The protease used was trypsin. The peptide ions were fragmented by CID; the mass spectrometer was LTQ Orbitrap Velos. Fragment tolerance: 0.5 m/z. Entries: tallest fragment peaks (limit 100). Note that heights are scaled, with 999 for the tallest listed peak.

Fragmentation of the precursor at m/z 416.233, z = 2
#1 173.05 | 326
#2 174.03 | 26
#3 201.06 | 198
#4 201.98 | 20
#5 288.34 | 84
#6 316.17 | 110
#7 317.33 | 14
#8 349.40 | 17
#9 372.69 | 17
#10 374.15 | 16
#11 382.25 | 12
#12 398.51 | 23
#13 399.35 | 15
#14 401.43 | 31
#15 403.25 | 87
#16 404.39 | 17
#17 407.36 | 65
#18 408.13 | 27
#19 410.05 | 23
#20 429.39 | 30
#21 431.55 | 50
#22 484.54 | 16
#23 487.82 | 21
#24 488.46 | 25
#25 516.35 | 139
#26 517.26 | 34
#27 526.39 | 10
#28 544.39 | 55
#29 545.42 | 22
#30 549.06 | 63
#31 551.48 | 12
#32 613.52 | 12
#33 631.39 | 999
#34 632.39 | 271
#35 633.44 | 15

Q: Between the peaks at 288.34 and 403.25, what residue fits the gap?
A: The interval measures 114.91 and matches aspartate (D), residue mass 115.03.

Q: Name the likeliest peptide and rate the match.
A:
  SLDLDLR - almost certain

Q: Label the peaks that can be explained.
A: 288.34: y2, 403.25: y3, 516.35: y4, 631.39: y5, 201.06: b2, 316.17: b3, 429.39: b4, 544.39: b5, 173.05: a2, 407.36: precursor-18(2+), 404.39: y3+i, 517.26: y4+i, 545.42: b5+i, 632.39: y5+i

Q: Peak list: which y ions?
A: y2, y3, y4 and y5.